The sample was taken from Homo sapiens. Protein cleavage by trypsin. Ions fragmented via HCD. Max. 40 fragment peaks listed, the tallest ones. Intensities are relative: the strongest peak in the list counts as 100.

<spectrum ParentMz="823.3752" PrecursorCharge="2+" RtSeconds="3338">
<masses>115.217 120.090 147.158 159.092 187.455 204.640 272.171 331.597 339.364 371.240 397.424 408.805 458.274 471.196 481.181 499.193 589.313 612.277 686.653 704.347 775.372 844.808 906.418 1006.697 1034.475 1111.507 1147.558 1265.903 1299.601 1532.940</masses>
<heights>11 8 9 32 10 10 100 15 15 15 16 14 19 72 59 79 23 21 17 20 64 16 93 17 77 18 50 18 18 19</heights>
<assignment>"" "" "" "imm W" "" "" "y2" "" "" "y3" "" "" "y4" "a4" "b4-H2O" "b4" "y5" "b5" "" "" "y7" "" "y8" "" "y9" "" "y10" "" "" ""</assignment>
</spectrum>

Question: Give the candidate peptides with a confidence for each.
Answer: [Gln->pyro-Glu]-QNSWLQMADMSVPR (confidence 0.99)

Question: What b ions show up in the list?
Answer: b4 and b5.